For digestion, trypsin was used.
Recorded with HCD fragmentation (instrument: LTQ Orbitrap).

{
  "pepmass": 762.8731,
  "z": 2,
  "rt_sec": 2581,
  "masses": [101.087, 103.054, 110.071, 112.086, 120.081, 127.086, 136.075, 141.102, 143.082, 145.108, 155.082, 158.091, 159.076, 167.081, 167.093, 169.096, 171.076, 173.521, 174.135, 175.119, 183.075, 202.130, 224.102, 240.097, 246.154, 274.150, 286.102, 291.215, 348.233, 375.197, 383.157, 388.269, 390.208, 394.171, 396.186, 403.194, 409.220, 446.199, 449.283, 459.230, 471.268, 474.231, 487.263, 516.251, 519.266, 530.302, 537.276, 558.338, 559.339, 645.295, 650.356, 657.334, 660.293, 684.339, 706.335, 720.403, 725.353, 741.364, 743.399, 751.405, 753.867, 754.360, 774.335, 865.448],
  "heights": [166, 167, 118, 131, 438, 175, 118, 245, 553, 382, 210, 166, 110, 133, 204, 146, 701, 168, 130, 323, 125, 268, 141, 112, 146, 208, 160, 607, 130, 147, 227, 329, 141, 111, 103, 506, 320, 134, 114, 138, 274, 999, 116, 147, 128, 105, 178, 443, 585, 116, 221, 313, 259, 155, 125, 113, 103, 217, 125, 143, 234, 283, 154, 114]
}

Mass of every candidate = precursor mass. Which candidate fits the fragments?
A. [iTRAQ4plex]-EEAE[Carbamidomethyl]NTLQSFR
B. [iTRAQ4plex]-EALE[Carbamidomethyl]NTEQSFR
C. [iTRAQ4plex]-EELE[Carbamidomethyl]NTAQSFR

Answer: A
Looking at matched b and y ions, we get 11 for A, 4 for B and 5 for C.

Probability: 0.90
Identified fragments: 112.086 = R-NH3 immonium; 120.081 = F immonium; 145.108 = intact tag; 158.091 = y1-NH3; 175.119 = y1; 246.154 = a1; 274.150 = b1; 375.197 = a2; 403.194 = b2; 409.220 = y3; 474.231 = b3; 519.266 = y4-H2O; 537.276 = y4; 650.356 = y5; 660.293 = b4; 751.405 = y6; 753.867 = precursor-H2O++; 754.360 = precursor-NH3++; 774.335 = b5; 865.448 = y7